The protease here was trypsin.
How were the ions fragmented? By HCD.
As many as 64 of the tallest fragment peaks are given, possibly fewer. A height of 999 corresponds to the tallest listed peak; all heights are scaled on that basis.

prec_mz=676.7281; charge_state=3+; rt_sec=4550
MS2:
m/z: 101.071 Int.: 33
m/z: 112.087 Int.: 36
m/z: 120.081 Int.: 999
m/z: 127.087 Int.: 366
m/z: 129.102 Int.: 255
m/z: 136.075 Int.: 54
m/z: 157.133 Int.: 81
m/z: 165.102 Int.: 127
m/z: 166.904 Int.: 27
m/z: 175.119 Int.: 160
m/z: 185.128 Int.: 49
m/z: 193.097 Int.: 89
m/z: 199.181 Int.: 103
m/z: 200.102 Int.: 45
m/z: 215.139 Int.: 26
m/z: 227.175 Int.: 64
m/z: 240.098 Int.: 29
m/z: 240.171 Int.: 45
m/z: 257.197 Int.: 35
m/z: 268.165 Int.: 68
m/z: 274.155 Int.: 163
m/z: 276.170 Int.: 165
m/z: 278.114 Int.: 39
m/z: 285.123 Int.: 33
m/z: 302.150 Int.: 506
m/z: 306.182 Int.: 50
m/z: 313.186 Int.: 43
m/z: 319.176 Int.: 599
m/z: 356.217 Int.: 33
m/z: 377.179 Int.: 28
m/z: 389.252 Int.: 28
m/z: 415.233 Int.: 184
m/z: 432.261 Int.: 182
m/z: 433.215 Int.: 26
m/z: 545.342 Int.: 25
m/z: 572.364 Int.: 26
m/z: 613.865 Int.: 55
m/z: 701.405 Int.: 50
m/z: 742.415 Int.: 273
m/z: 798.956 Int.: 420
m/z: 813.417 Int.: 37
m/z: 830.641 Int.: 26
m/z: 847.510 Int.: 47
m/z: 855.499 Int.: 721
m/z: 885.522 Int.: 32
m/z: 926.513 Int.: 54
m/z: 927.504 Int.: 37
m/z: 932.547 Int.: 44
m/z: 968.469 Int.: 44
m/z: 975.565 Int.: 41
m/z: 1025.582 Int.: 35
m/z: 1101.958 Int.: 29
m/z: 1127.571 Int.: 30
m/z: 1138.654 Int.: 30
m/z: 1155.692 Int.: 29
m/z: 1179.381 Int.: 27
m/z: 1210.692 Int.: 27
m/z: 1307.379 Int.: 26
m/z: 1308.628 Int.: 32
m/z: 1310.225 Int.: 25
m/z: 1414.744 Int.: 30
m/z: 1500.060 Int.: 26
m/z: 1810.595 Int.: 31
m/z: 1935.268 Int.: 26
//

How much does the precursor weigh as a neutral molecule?
(m/z − 1.00728) × 3 = 2027.162 Da.

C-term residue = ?
Arginine, written R.

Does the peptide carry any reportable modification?
Yes, it bears carbamylation on the N-terminus.

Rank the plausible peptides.
(+43.01)-FKLLEQALVIEEQLRR [99%]

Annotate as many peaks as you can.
{"imm. Q": 101.07, "imm. R-17": 112.09, "imm. F": 120.08, "int(AL-28)": 157.13, "y1": 175.12, "int(AL)": 185.13, "int(LL-28)": 199.18, "int(QA)": 200.10, "int(LL)": 227.18, "b2-17": 302.15, "int(QAL)": 313.19, "b2": 319.18, "int(LLE)": 356.22, "b3-17": 415.23, "b3": 432.26, "b4": 545.34, "y4": 572.36, "y10^2+": 613.87, "y5": 701.41, "y12^2+": 742.42, "y13^2+": 798.96, "y6-17": 813.42, "y14^2+": 855.50, "y7-17": 926.51, "y8-17": 1025.58, "y9-17": 1138.65, "y9": 1155.69}

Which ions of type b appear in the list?
b2, b3 and b4.